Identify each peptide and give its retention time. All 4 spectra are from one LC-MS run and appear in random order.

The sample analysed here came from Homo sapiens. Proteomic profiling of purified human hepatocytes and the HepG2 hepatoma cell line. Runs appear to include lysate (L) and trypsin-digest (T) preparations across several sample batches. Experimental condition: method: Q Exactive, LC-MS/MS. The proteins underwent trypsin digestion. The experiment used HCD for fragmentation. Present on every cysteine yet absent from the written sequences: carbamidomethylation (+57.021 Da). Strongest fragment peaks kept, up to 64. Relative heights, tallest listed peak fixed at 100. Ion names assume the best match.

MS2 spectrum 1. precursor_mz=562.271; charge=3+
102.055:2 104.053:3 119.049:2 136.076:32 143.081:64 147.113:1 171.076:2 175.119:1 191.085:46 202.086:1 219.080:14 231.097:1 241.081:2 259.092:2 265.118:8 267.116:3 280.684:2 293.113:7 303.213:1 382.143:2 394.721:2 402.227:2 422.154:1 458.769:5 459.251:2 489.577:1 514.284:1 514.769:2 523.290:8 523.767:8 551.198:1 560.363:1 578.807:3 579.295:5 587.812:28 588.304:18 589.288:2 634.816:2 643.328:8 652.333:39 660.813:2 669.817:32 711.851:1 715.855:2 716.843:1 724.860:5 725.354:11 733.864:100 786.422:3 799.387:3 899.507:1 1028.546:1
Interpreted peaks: y1 +K (147.11); y2 +R (303.21); y4 +TR (560.36); y4^2+ (280.68); y6^2+ +NE (402.23); y7^2+ +I (458.77); y8^2+ +E (523.29); y9^2+ +E (587.81); y10^2+ +E (652.33); y11^2+ +Y (733.86); y11^3+ (489.58); y12^2+ +M (799.39); b2 +SM (219.08); b3 +Y (382.14); y6-17 (786.42); y7-17 (899.51); y8-17 (1028.55); y8-18^2+ (514.28); y9-18^2+ (578.81); y9-17^2+ (579.30); y10-18^2+ (643.33); y11-18^2+ (724.86); y11-17^2+ (725.35); a2 (191.09); internal ET (231.10); internal EE-18 (241.08); internal EE (259.09); internal YE-28 (265.12); internal YE (293.11); internal YEE (422.15); internal YEEE (551.20); E immonium (102.06); M immonium (104.05); Y immonium (136.08)
Ranking:
#1 SMYEEEINETRRK [very strong, 99%]
RT: 21.0 min

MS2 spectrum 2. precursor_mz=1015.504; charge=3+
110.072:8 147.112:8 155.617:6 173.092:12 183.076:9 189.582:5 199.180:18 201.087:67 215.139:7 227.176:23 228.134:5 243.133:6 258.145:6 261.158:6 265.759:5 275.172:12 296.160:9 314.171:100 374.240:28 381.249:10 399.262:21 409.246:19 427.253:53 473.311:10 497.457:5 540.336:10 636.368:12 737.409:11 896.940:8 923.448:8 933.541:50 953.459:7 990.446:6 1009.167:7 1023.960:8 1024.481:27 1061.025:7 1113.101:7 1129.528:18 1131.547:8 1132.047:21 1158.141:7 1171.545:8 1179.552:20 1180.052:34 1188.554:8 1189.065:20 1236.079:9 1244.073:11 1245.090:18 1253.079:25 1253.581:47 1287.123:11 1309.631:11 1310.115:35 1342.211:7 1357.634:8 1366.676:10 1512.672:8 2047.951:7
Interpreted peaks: y1 +K (147.11); y2 +Q (275.17); y3 +V (374.24); y4 +V (473.31); y5 +Y (636.37); y6 +T (737.41); y8 +PV (933.54); y16^2+ (923.45); y21^2+ (1188.55); y22^2+ +E (1253.08); y23^2+ +I (1309.63); b2 +EA (201.09); b3 +L (314.17); b4 +L (427.25); b5 +I (540.34); y2-17 (258.15); y21-18^2+ (1179.55); y21-17^2+ (1180.05); y22-18^2+ (1244.07); y24-17^2+ (1357.63); b2-18 (183.08); b3-18 (296.16); b4-18 (409.25); b18-17^2+ (990.45); a2 (173.09); a4 (399.26); internal LL-28 (199.18); internal TL (215.14); internal LL (227.18); internal VQ (228.13); internal IE (243.13); H immonium (110.07); y21^2+ isotope (1189.07); y22^2+ isotope (1253.58)
Ranking:
#1 EALLIEDTLSNHTDLTDN[+0.9840]DPVTYVVQK [strong, 85%]
#2 EALLIEDTLSN[+0.9840]HTDLTDNDPVTYVVQK [very weak, 10%]
RT: 183.6 min

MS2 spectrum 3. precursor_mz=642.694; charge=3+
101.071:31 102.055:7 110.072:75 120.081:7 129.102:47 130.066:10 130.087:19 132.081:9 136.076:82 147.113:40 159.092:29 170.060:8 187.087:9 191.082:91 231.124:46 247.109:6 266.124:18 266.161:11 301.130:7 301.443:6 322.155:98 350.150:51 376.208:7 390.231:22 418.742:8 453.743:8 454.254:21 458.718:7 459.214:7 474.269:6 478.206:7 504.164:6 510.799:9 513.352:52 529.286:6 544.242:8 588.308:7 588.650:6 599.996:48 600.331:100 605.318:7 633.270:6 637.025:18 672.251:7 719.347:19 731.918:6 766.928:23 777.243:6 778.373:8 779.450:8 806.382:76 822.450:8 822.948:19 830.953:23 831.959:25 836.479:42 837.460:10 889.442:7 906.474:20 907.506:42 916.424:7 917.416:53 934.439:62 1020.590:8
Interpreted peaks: y1 +K (147.11); y4 +PRI (513.35); y6 +HE (779.45); y6^2+ (390.23); y7 +G (836.48); y7^2+ (418.74); y8 +A (907.51); y8^2+ (454.25); y9 +I (1020.59); y9^2+ (510.80); y14^2+ (766.93); y15^2+ +Q (830.95); y16^3+ +H (600.00); b2 +KH (266.16); b8 (906.47); b8^2+ (453.74); y1-18 (129.10); y1-17 (130.09); y15-17^2+ (822.45); b3-18 (376.21); b8-17 (889.44); precursor-17^3+ (637.03); internal AGH (266.12); Q immonium (101.07); E immonium (102.06); H immonium (110.07); y16^3+ isotope (600.33)
Ranking:
#1 KHQALQAEIAGHEPRIK [very strong, 99%]
RT: 28.8 min

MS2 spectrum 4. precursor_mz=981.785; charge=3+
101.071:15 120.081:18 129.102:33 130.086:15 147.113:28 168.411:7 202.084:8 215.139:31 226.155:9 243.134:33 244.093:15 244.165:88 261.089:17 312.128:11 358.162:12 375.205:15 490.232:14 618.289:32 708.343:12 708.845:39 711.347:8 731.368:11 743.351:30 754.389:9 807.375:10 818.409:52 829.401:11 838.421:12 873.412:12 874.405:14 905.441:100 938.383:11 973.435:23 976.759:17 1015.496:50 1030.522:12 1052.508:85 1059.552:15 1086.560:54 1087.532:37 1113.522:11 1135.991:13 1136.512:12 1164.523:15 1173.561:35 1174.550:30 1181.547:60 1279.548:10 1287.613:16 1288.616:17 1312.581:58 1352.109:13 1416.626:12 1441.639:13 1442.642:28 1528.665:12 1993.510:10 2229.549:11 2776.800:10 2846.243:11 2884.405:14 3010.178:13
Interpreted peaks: y1 +K (147.11); y2 +P (244.17); y3 +M (375.21); y4 +D (490.23); y5 +Q (618.29); y6 +L (731.37); y7 +S (818.41); y8 +S (905.44); y9 +F (1052.51); y10 +E (1181.55); y11 +M (1312.58); y12 +E (1441.64); y13 +S (1528.67); b2 +LE (243.13); b3 +D (358.16); b7 (829.40); b9 +SV (1015.50); b10 +A (1086.56); b11 +S (1173.56); b12 +N (1287.61); b13^2+ +Q (708.34); y1-18 (129.10); y1-17 (130.09); y2-18 (226.16); y10-17 (1164.52); b14-17^2+ (743.35); b15-18^2+ (807.38); a2 (215.14); internal SN (202.08); internal QD (244.09); internal EM (261.09); Q immonium (101.07); F immonium (120.08); b12 isotope (1288.62)
Ranking:
#1 LEDSEVRSVASNQSEMEFSSLQDMPK [very strong, 99%]
RT: 131.4 min